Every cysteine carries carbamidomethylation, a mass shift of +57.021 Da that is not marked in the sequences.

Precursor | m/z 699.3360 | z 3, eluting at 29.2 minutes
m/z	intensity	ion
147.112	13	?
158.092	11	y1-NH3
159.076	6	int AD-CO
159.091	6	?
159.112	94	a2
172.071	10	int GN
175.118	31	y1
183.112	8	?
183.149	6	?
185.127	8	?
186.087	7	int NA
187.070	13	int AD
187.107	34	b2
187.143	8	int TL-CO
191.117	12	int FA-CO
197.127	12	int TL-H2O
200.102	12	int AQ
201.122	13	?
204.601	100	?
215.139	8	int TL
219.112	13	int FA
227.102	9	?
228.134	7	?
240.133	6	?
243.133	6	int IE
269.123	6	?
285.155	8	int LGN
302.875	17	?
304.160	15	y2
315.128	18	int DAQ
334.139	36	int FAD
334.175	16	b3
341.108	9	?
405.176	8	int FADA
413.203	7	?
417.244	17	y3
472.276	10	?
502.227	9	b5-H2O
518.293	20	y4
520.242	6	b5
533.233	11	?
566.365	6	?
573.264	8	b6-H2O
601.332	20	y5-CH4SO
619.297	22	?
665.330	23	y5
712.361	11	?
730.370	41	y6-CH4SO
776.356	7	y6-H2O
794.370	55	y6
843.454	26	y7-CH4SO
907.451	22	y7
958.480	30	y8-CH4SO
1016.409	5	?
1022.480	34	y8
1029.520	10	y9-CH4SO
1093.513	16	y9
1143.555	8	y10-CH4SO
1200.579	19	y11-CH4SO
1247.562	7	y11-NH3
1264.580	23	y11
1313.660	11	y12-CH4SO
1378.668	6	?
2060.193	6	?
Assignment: SVFADAQLGNADIEM[Oxidation]TLER, very high
Modifications: oxidation on M15
Chemical formula: C88H142N24O33S
Calculated monoisotopic mass: 2094.9892 Da
Error: -1.4 ppm
Matched intensity: 73%
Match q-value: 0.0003
Protein match: Plakophilin-2 (Pkp2, Q9CQ73)
Protein positions: 295-313

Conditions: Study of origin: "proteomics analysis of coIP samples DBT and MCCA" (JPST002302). The biological material was derived from Mus musculus. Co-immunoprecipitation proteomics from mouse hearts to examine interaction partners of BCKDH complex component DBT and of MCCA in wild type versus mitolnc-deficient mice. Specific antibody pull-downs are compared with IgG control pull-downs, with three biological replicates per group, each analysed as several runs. Experimental condition: treatment: anti-MCCA antibody pull-down. Enzyme used for proteolysis: trypsin. Setup: Q Exactive, HCD.